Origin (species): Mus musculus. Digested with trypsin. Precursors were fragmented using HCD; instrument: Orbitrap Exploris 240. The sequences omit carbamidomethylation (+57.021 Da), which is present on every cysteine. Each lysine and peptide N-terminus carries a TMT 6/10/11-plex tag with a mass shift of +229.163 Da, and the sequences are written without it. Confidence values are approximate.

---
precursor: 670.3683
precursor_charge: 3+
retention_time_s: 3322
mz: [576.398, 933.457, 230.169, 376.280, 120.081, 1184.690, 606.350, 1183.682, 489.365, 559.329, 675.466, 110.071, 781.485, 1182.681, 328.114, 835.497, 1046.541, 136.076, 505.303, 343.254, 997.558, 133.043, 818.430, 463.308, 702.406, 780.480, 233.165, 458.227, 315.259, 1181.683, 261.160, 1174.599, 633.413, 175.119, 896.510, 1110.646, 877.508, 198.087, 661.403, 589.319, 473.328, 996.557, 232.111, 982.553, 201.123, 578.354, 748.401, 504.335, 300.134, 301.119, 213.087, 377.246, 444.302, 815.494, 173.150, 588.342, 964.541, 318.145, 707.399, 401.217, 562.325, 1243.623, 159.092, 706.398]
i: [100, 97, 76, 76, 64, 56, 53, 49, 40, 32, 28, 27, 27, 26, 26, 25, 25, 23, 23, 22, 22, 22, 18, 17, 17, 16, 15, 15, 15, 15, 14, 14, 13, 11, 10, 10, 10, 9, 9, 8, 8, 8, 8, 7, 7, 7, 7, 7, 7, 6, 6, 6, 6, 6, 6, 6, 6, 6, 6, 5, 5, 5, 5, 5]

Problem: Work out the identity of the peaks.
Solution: 120.081 -> immonium F, 133.043 -> immonium C(cam), 201.123 -> internal SI, 213.087 -> internal PD, 328.114 -> internal PDD, 376.280 -> y1, 377.246 -> b1, 489.365 -> y2, 505.303 -> b2, 576.398 -> y3, 578.354 -> a3, 588.342 -> b3-18, 589.319 -> b3-17, 606.350 -> b3, 675.466 -> y4, 818.430 -> b5, 835.497 -> y5, 933.457 -> b6, 1046.541 -> b7, 1174.599 -> b8

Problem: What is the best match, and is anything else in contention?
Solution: FQTPDDLQCVSIK, probability 90%

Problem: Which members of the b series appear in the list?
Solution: b1, b2, b3, b5, b6, b7 and b8.

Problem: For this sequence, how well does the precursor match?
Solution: The theoretical value, m/z 670.3641, yields a relative error of +6.2 ppm.

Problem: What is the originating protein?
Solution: Kallikrein 1-related peptidase b11 (Klk1b11, P15946), residues 165 to 177.

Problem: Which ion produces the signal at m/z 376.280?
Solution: Ion y1 is the peak at m/z 376.280: the last residue (K), charge 1+.